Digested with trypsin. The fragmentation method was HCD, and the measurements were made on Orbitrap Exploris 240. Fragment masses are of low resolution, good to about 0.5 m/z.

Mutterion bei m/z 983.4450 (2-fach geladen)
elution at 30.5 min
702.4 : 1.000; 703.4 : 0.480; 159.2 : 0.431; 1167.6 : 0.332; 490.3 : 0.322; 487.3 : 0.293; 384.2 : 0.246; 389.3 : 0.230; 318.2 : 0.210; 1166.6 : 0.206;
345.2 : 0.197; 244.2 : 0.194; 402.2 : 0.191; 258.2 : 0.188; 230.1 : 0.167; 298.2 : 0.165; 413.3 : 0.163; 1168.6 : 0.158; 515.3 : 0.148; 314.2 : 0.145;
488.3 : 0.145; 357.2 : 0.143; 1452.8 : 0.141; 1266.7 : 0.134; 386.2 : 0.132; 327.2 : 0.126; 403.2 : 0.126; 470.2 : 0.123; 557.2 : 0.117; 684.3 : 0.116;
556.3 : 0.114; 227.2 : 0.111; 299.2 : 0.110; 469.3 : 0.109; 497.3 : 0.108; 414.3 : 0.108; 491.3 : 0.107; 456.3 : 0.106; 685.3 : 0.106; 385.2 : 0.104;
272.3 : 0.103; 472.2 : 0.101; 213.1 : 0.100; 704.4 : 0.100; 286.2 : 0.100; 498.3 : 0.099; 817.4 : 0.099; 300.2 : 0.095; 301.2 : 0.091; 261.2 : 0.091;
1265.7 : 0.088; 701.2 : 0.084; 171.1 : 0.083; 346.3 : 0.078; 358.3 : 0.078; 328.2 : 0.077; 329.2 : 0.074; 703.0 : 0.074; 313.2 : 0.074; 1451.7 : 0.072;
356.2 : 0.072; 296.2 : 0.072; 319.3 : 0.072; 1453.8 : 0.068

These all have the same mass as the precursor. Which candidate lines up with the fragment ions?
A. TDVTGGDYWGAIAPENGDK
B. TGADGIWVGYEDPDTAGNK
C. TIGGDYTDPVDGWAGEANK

Selected: B, TGADGIWVGYEDPDTAGNK.

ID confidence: 99%
Fragment assignments: 261.2 y2 | 318.2 y3 | 389.3 y4 | 490.3 y5 | 702.4 y7 | 817.4 y8 | 1166.6 y11 | 1265.7 y12 | 1451.7 y13 | 230.1 b3 | 345.2 b4 | 402.2 b5 | 515.3 b6 | 701.2 b7 | 244.2 y2-NH3 | 472.2 y5-H2O | 327.2 b4-H2O | 384.2 b5-H2O | 497.3 b6-H2O | 487.3 a6 | 684.3 y7-H2O or b7-NH3 | 159.2 Imm-W | 491.3 y5 isotope